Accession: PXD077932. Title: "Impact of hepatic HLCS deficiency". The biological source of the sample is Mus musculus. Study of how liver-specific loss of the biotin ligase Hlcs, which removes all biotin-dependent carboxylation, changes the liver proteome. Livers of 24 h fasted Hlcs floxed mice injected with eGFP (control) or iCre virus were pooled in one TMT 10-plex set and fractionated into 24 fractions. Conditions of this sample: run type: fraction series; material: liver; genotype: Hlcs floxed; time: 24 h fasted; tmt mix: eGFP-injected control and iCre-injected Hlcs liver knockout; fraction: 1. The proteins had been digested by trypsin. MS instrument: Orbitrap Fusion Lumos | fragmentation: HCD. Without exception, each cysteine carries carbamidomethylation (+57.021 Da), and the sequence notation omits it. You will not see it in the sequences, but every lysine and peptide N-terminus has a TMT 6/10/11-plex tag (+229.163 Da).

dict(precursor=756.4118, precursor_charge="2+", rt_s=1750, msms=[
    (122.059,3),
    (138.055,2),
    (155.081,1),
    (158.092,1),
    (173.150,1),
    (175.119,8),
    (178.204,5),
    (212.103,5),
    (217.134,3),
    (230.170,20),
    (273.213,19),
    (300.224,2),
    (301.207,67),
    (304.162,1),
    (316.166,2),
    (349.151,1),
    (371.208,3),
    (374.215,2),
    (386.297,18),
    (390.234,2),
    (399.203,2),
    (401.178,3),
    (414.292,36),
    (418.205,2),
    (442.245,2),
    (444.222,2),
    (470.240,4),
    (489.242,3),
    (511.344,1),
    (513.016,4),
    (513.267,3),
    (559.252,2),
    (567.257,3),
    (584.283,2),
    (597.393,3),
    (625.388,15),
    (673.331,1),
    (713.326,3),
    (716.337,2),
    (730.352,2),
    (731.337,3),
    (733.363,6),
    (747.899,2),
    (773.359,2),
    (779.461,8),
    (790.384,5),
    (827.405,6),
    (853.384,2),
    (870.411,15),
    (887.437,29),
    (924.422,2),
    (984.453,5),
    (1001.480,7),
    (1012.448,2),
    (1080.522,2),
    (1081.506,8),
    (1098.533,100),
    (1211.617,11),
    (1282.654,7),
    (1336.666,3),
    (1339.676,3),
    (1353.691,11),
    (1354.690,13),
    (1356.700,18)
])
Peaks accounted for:
mz,ion
155.081,internal PG
158.092,y1-NH3
175.119,y1
212.103,internal PN
230.170,cleaved tag
273.213,a1
301.207,b1
304.162,y2
316.166,internal PFA
386.297,a2
399.203,internal PGPF
401.178,y3-NH3
414.292,b2
418.205,y3
444.222,y8++
470.240,internal PGPFA
489.242,y4
511.344,b3
559.252,internal PFANE
584.283,internal PGPFAN
597.393,a4
625.388,b4
716.337,y6-NH3
733.363,y6
747.899,parent-NH3++
773.359,y7-NH3
779.461,b6
790.384,y7
870.411,y8-NH3
887.437,y8
984.453,y9-NH3
1001.480,y9
1080.522,y10-H2O
1081.506,y10-NH3
1098.533,y10
1211.617,y11
Candidates, best first:
1. AIPNPGPFANER (0.99)
Mods: only the fixed ones
Elemental formula: C65[13C]4H107N18[15N]O19
Monoisotopic mass: 1510.8095 Da
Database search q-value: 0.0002
Organism: Mus musculus
Observed mass: 1510.809 Da